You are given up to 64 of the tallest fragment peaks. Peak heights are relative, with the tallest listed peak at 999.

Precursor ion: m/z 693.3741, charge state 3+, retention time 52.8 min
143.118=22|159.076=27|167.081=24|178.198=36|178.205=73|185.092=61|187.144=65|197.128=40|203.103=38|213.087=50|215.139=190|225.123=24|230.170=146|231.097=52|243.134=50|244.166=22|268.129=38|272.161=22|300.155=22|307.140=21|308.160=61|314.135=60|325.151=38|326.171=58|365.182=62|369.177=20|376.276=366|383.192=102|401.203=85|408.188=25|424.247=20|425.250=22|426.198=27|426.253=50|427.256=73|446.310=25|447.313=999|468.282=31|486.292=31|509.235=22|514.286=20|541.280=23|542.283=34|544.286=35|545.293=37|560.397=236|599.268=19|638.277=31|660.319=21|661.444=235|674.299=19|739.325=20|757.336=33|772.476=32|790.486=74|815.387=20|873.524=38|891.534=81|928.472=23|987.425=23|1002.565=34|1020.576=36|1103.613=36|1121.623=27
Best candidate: EITGIGPSTTTETETIAK(+229.16)
Confidence in the match: very high
Mods: a TMT 6/10/11-plex tag on K18
Formula: C86[13C]4H153N20[15N]O34
Calculated mass: 2077.0993 Da
Intensity explained: 72%
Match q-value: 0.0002
Species: Mus musculus
Residues whose order the peaks leave open: E1-I2, T3-G4, G6-T10
What each peak is:
- 159.076: internal-TG
- 167.081: internal-PS-H2O
- 185.092: internal-PS
- 203.103: internal-TT
- 213.087: internal-TE-H2O
- 215.139: a2
- 225.123: b2-H2O
- 230.170: tag ion
- 231.097: internal-TE
- 243.134: b2
- 272.161: internal-ITG
- 326.171: b3-H2O
- 376.276: y1
- 383.192: b4-H2O
- 401.203: b4
- 447.313: y2
- 486.292: a5
- 514.286: b5
- 560.397: y3
- 661.444: y4
- 772.476: y5-H2O
- 790.486: y5
- 873.524: y6-H2O
- 891.534: y6
- 1002.565: y7-H2O
- 1020.576: y7
- 1103.613: y8-H2O
- 1121.623: y8

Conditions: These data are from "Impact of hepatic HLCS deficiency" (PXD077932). The origin of the sample is Mus musculus. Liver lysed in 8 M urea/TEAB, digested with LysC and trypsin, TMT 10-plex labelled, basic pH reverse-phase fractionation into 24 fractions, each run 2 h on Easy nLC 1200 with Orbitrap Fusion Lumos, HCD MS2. The protein sample was treated with trypsin for digestion. MS2 spectra: HCD, acquired on Orbitrap Fusion Lumos.